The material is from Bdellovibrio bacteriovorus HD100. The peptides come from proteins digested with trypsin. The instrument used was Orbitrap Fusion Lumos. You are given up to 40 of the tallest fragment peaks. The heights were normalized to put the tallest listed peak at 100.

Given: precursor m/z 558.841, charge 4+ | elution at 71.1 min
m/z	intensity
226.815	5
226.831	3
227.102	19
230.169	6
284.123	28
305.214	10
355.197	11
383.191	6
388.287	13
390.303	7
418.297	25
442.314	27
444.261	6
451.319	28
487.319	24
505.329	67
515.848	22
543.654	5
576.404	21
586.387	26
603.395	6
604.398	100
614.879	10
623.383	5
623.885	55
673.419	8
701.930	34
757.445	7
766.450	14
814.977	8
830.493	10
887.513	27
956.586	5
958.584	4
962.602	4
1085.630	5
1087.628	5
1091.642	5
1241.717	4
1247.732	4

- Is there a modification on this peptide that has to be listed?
  Yes; a TMTpro tag on the N-terminus, a TMTpro tag on K11 and a TMTpro tag on K12.

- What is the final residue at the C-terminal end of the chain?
  Lysine, symbol K.

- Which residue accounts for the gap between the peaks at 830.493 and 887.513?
  The two peaks differ by 57.020; this matches glycine (G), residue mass 57.021.

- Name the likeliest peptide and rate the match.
  [+304.2071]-ISVPEGVESFK[+304.2071]K[+304.2071]
Match confidence: firm

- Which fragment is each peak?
  b3 (604.40) | b2 (505.33) | y5^2 (623.89) | y7^2 (701.93) | y1 (451.32) | internal PEG (284.12) | b6 (887.51) | y2^2 (442.31) | b3-18 (586.39) | b1 (418.30) | b2-18 (487.32) | y3^2 (515.85) | a3 (576.40) | internal PE (227.10) | y8^2 (766.45) | intact tag (305.21) | y5-18^2 (614.88) | b5 (830.49) | y9^2 (814.98) | y6^2 (673.42) | a1 (390.30) | y8-18^2 (757.45) | internal VPEG (383.19) | y9^3 (543.65)

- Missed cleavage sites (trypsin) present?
  Yes: after K11 (1 in all).

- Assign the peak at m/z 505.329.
  The peak at m/z 505.329 is assigned to b2, which represents the first 2 residues (IS), charge 1+.